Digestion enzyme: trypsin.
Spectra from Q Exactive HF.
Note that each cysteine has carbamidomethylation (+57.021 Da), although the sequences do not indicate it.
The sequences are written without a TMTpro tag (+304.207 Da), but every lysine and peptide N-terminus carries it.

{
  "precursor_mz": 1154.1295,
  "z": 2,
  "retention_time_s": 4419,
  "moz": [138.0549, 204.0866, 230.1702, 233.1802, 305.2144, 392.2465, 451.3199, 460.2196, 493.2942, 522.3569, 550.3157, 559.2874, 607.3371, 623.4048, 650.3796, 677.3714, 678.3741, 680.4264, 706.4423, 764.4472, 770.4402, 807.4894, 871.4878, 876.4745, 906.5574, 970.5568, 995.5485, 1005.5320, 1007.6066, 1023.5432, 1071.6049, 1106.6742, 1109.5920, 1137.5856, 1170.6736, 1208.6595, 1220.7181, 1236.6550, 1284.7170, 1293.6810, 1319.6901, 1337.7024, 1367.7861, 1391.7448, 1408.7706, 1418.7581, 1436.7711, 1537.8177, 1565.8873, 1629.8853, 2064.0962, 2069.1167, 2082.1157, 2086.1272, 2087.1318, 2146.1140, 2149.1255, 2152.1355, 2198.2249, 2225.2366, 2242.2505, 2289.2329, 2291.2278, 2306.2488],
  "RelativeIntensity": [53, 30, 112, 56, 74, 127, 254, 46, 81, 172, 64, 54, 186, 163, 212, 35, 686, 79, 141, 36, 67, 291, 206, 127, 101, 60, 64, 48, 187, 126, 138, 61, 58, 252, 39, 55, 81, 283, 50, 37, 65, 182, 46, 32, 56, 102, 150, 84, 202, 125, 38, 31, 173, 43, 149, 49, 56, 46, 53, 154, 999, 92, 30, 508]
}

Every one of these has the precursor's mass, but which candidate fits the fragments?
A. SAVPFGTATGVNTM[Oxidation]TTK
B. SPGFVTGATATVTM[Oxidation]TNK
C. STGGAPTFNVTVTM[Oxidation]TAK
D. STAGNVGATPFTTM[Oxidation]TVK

C (STGGAPTFNVTVTM[Oxidation]TAK).

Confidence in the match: very strong, 99%
Peak identities: y_1 (451.3199), y_2 (522.3569), y_3 (623.4048), y_4 (770.4402), y_5 (871.4878), y_6 (970.5568), y_7 (1071.6049), y_8 (1170.6736), y_9 (1284.7170), y_12 (1629.8853), b_1 (392.2465), b_2 (493.2942), b_3 (550.3157), b_4 (607.3371), b_5 (678.3741), b_7 (876.4745), b_8 (1023.5432), b_9 (1137.5856), b_10 (1236.6550), b_11 (1337.7024), b_12 (1436.7711), b_13 (1537.8177), y_4-64 (706.4423), y_5-64 (807.4894), y_6-64 (906.5574), y_7-64 (1007.6066), y_8-64 (1106.6742), y_9-64 (1220.7181), y_10-64 (1367.7861), y_12-64 (1565.8873), b_8-18 (1005.5320), b_11-18 (1319.6901), b_12-18 (1418.7581), a_5 (650.3796), a_8 (995.5485), a_9 (1109.5920), a_10 (1208.6595), a_12 (1408.7706), PTFN internal (460.2196), PTFNV internal (559.2874), tag ion (305.2144)